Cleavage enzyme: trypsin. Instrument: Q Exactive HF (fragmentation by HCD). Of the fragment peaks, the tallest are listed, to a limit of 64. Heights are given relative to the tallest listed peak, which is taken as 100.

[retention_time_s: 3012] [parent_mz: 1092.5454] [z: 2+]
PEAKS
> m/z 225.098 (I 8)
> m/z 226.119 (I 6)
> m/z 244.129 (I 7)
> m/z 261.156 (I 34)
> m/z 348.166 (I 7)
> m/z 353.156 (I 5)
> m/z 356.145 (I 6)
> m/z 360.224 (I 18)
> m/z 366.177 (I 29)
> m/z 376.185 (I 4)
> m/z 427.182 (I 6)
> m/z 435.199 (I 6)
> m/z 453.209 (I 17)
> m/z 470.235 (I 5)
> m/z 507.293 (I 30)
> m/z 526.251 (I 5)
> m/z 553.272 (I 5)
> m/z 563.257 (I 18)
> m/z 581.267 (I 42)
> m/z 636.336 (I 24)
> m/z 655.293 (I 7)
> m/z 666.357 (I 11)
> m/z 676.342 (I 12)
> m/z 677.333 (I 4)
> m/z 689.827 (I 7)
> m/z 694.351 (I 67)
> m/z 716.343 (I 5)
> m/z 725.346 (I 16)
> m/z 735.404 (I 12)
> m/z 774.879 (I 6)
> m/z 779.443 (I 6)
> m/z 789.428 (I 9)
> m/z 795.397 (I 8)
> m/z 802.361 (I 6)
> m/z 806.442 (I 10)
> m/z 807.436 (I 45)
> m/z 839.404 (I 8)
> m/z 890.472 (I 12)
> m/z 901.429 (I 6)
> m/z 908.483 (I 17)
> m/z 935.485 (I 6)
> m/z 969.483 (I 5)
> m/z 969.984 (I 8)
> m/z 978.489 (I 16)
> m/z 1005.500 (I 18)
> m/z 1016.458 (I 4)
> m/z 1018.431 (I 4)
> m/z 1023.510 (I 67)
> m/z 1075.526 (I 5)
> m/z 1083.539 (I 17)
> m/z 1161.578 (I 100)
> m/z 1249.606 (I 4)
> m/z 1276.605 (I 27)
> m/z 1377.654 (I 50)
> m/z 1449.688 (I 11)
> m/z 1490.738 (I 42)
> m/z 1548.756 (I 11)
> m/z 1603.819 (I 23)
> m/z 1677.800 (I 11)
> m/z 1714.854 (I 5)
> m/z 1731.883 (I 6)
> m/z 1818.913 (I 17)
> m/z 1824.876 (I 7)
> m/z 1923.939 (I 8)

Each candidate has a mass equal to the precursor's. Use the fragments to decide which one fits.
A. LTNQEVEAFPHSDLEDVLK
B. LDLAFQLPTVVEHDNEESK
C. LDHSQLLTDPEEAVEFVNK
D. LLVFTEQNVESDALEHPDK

Option C.

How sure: near certain, 99%
Fragment annotation:
  1161.578 y10
  694.351 b6
  1023.510 b9
  1377.654 y12
  807.436 b7
  581.267 b5
  1490.738 y13
  261.156 y2
  507.293 y4
  366.177 b3
  1276.605 y11
  636.336 y5
  1603.819 y14
  563.257 b5-H2O
  1005.500 b9-H2O
  360.224 y3
  453.209 b4
  908.483 b8
  1083.539 precursor-H2O++
  1818.913 y16
  725.346 b13++
  978.489 y17++
  890.472 b8-H2O
  676.342 b6-H2O
  735.404 y6
  666.357 a6
  1449.688 b13
  1548.756 b14
  1677.800 b15
  806.442 y7
  789.428 b7-H2O
  1923.939 b17
  969.984 y17-NH3++
  225.098 int HS
  839.404 b15++
  655.293 int PEEAVE
  348.166 b3-H2O
  244.129 y2-NH3
  689.827 b12++
  1824.876 b16
  774.879 b14++
  435.199 b4-H2O
  1731.883 y15
  427.182 int PEEA
  935.485 y8
  779.443 a7
  356.145 int PEE
  1714.854 y15-NH3
  553.272 a5
  969.483 y17-H2O++
  716.343 b13-H2O++
  526.251 int PEEAV
  353.156 int HSQ
  1249.606 b11
  376.185 int VEF